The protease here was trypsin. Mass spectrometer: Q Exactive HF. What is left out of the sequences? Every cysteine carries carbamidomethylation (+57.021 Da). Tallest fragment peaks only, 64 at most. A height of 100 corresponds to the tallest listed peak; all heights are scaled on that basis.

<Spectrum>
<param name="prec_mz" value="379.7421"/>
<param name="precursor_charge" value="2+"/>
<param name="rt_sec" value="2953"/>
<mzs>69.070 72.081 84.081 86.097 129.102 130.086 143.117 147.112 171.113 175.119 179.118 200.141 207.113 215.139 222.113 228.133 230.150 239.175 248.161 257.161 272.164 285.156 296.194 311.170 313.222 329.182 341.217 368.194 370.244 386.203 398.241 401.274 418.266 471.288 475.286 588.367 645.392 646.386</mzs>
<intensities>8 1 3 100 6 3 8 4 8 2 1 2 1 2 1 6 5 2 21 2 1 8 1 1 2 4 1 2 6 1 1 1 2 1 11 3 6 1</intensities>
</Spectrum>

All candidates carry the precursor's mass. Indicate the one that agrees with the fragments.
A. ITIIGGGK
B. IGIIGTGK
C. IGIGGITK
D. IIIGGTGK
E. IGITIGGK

IGIGGITK, candidate C.

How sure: 99%
Assigned peaks: {"84.081": "immonium K-NH3", "86.097": "immonium L/I", "129.102": "y1-H2O", "130.086": "y1-NH3", "143.117": "a2", "147.112": "y1", "171.113": "b2", "215.139": "internal IT", "228.133": "internal GIG", "230.150": "y2-H2O", "248.161": "y2", "285.156": "internal GIGG", "313.222": "a4", "329.182": "internal GGIT", "341.217": "b4", "370.244": "a5", "398.241": "b5", "418.266": "y4", "475.286": "y5", "588.367": "y6", "645.392": "y7"}